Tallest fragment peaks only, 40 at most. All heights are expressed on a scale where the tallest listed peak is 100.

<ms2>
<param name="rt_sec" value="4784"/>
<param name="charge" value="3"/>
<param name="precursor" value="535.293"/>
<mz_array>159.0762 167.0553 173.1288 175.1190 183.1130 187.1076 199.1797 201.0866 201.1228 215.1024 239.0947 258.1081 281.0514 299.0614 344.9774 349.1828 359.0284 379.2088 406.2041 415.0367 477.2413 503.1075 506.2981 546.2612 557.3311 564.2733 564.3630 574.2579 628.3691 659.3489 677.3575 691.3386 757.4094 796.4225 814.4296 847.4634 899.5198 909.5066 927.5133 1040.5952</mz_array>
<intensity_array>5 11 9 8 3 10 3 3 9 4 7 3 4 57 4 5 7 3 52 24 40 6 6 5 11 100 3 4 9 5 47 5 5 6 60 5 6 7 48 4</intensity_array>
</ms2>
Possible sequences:
- KTVEVAEGILSAGSSR	99%
Molecular formula: C67H118N20O25 | Monoisotopic mass: 1602.8577 Da | Matched intensity: 75% | Species: Aquifex aeolicus | Neutral mass: 1602.857 Da | Residues the ladder does not order: K1-V5
Labelled peaks: 159.08 (internal SA) | 173.13 (internal TV-CO) | 175.12 (y1) | 183.11 (internal TV-H2O) | 201.09 (internal AE) | 201.12 (internal TV) | 258.11 (internal AEG) | 349.18 (y3) | 379.21 (b7²⁺) | 406.20 (y4) | 477.24 (y5) | 546.26 (y6-H2O) | 557.33 (b5) | 564.27 (y6) | 628.37 (b6) | 659.35 (y7-H2O) | 677.36 (y7) | 757.41 (b7) | 796.42 (b8-H2O) | 814.43 (b8) | 847.46 (y9) | 899.52 (a9) | 909.51 (b9-H2O) | 927.51 (b9) | 1040.60 (b10)

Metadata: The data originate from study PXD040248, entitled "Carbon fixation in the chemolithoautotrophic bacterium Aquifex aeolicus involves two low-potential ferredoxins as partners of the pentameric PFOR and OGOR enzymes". Source organism: Aquifex aeolicus. Proteins were proteolysed with trypsin. Acquisition: HCD on Q Exactive.